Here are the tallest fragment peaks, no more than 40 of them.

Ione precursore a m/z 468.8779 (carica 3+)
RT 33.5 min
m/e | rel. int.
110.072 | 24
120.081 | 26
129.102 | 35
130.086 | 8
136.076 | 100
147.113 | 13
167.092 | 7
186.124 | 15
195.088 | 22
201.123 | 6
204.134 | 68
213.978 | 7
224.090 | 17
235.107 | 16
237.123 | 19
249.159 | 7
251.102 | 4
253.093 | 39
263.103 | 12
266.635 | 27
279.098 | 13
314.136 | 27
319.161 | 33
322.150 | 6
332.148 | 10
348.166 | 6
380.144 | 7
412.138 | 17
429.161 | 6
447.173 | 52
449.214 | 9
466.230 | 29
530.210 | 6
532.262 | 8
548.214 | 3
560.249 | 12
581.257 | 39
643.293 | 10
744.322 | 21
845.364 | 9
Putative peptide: GHHDITYDFDGK
Match confidence: 99%
PTMs: none
Monoisotopic mass: 1403.6106 Da
Precursor mass error: +0.9 ppm
Matched intensity: 84%
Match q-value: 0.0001
From protein: Vitellogenin domain-containing protein (DPMN_192633, A0A9D4BFA6)
Species: Dreissena polymorpha
Fragment annotation: 147.113 [y1], 204.134 [y2], 319.161 [y3], 466.230 [y4], 581.257 [y5], 744.322 [y6], 845.364 [y7], 195.088 [b2], 332.148 [b3], 447.173 [b4], 224.090 [b4++], 129.102 [y1-H2O], 130.086 [y1-NH3], 186.124 [y2-H2O], 314.136 [b3-H2O], 429.161 [b4-H2O], 643.293 [b6-H2O], 322.150 [b6-H2O++], 167.092 [a2], 235.107 [int. DF-CO], 251.102 [int. YD-CO], 253.093 [int. HD], 263.103 [int. DF], 279.098 [int. YD], 380.144 [int. TYD], 110.072 [immonium H], 120.081 [immonium F], 136.076 [immonium Y]

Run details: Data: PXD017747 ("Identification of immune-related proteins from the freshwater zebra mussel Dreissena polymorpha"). The specimen is from Dreissena polymorpha. The digesting enzyme was trypsin. The measurements were made on Q Exactive HF.